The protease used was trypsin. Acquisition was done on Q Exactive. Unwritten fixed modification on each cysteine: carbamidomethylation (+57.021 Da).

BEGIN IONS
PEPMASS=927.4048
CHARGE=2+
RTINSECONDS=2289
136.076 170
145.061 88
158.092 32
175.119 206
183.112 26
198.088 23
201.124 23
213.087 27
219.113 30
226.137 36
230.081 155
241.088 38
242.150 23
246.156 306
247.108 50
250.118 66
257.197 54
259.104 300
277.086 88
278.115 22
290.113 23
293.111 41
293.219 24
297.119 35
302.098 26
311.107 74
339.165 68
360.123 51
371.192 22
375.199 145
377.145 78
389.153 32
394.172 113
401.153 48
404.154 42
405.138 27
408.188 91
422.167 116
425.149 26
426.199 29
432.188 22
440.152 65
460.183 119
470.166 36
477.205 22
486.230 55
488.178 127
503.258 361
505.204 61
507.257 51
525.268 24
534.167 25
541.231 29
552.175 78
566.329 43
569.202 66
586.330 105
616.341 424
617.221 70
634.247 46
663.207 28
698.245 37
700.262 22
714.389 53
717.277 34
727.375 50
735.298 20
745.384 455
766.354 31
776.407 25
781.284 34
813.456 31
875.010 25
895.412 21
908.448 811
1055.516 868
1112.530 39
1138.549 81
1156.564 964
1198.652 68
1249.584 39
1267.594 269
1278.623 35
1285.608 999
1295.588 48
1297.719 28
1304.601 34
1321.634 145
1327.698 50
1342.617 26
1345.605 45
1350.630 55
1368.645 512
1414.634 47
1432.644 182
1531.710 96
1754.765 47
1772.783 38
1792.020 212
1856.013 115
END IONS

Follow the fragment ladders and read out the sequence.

The neutral mass is 1852.795 Da for the 2+ precursor at m/z 927.4048.

y ions, from the C-terminus, starting at water plus a proton (19.018):
y1 175.119: +156.101 = R
y2 246.156: +71.037 = A
y3 375.199: +129.043 = E
y4 503.258: +128.059 = Q
y5 616.341: +113.083 = L/I
y6 745.384: +129.043 = E
y7 908.448: +163.064 = Y
y8 1055.516: +147.068 = F
y9 1156.564: +101.048 = T
y10 1285.608: +129.044 = E
y11 1432.644: +147.036 = M(+15.99)
From: last y ion; to: whole peptide (MH+); difference: 421.16 = a gap that this step does not resolve

Reading the b ions from the N-terminus, with a proton (1.007) as the start:
b2 145.061: +144.054 = a gap that fits G + S (order open)
b3 259.104: +114.043 = N
b4 422.167: +163.063 = Y
b5 569.202: +147.035 = M(+15.99)
b6 698.245: +129.043 = E

What the steps support is <144.054>NYM[+15.9949]ETFYELQEAR; they leave the rest open. I and L are not distinguished.

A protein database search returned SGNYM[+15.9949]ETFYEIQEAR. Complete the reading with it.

- SG: calculated 144.053, observed 144.054
Its calculated mass is 1852.794 Da, and the precursor gives 1852.795.

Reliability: 0.99
Marked peaks: {"immonium Y": 136.076, "b2": 145.061, "y1-NH3": 158.092, "y1": 175.119, "int IQ": 242.150, "y2": 246.156, "int NY-CO": 250.118, "b3": 259.104, "int M[+15.9949]E": 277.086, "int NY": 278.115, "int YE": 293.111, "int YM[+15.9949]": 311.107, "int EIQ": 371.192, "y3": 375.199, "a4": 394.172, "b4-H2O": 404.154, "b4-NH3": 405.138, "b4": 422.167, "int NYM[+15.9949]": 425.149, "int YM[+15.9949]E": 440.152, "y4-NH3": 486.230, "y4": 503.258, "b5-CH4SO": 505.204, "int ETFY": 541.231, "b5-NH3": 552.175, "b5": 569.202, "y5": 616.341, "b6-CH4SO": 634.247, "b6": 698.245, "y6-H2O": 727.375, "b7-CH4SO": 735.298, "y6": 745.384, "b7-H2O": 781.284, "y7": 908.448, "y8": 1055.516, "y9-H2O": 1138.549, "y9": 1156.564, "y10-H2O": 1267.594, "y10": 1285.608, "y11-CH4SO": 1368.645, "y11-H2O": 1414.634, "y11": 1432.644, "y12-CH4SO": 1531.710}